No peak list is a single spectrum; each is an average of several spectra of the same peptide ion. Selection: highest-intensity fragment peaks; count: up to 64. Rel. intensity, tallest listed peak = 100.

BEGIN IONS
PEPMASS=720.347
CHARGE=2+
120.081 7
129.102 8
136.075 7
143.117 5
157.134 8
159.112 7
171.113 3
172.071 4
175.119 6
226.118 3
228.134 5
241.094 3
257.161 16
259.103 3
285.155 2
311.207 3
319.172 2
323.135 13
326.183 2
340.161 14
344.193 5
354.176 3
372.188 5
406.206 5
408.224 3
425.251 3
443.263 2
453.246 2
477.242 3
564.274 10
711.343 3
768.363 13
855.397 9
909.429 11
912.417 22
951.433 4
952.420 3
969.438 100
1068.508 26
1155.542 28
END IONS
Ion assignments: y1 (175.119), y3 (319.172), y4 (406.206), y5 (477.242), y6 (564.274), y7 (711.343), y8 (768.363), y9 (855.397), y10 (912.417), y11 (969.438), y12 (1068.508), y13 (1155.542), b3 (172.071), b4 (285.155), b5 (372.188), y11-H2O (951.433), y11-NH3 (952.420), b5-H2O (354.176), b6-H2O (453.246), a4 (257.161), a5 (344.193), int(GL-CO) (143.117), int(GL) (171.113), int(GGL) (228.134), int(GGSG) (259.103), imm. F (120.081)
Proposed peptides: {"GGGLSVGGSGFSASSGR": "very high, 99%"}
Mods: none
Explained intensity: 77%
From protein: Keratin, type II cytoskeletal 5 (KRT5, P13647)
Residues: 543-559
Species: Homo sapiens

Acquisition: Species of origin: Homo sapiens. Method used for fragmentation: HCD.